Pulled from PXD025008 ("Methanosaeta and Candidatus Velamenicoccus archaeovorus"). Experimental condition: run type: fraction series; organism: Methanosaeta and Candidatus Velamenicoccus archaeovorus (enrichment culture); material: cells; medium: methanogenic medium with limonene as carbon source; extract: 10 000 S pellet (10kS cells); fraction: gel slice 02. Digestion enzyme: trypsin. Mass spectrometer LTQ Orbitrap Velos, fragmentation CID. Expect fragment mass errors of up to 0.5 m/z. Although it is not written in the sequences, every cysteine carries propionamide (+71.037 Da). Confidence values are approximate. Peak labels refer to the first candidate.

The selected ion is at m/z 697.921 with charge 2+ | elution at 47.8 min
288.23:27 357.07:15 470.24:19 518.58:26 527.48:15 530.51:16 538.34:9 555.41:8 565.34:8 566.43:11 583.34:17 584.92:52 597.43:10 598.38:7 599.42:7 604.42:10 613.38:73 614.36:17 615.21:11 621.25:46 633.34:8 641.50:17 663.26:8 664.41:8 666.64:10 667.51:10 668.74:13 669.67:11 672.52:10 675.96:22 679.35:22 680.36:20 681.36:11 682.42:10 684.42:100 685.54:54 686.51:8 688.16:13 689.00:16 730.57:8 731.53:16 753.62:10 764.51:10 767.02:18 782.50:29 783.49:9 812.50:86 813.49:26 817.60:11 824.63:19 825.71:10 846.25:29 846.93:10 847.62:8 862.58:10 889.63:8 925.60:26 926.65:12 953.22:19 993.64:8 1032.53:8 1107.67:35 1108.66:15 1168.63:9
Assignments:
y2: 288.23
y5: 613.38
y6: 684.42
y7: 812.50
y8: 925.60
y9^2+: 527.48
y10: 1168.63
y10^2+: 584.92
y11^2+: 641.50
b4: 470.24
b5: 583.34
b7: 782.50
b10: 1107.67
b5-18: 565.34
b5-17: 566.43
b7-18: 764.51
b8-17: 862.58
a5: 555.41
precursor-18^2+: 689.00
y5 iso1: 614.36
y6 iso1: 685.54
b7 iso1: 783.49
y7 iso1: 813.49
y8 iso1: 926.65
b10 iso1: 1108.66
Rank 1: ILDQLKAPVEIR
Posterior probability: 99%
Chemical formula: C63H111N17O18 | Cleavages seen: 8 of 11 | Measured neutral mass: 1393.827 Da | Order not fixed by the main ion series: P8-E10, I11-R12